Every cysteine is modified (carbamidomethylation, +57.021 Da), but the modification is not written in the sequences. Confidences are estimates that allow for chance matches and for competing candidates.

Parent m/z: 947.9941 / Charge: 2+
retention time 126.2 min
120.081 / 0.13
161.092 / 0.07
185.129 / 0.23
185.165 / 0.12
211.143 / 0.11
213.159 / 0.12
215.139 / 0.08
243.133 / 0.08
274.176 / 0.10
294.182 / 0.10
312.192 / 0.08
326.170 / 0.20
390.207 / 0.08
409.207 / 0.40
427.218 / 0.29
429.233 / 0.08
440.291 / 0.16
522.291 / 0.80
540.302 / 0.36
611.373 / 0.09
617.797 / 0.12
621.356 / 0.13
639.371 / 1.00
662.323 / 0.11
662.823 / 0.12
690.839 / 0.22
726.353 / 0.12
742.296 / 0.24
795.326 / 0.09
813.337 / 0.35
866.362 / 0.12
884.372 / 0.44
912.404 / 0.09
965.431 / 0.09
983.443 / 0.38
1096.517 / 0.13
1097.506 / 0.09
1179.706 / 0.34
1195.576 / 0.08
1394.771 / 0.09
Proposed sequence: DPITIVPAEDGSGAGAAVIAA [0.90]
Matched intensity: 54%
Backbone bonds with an ion: 7 of 20
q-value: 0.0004
Measured neutral mass: 1893.974 Da
Order not shown by the fragments: D1-I3, P7-S12, G13-V18
Ions assigned: 161.092 y2; 274.176 y3; 326.170 b3; 427.218 b4; 540.302 b5; 639.371 b6; 1195.576 b12; 409.207 b4-H2O; 522.291 b5-H2O; 621.356 b6-H2O; 611.373 a6; 185.129 internal-IA; 185.165 internal-IV-CO; 211.143 internal-PI; 213.159 internal-IV; 215.139 internal-IT; 294.182 internal-PIT-H2O; 312.192 internal-PIT

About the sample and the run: Protease used: trypsin. How were the ions fragmented? By HCD.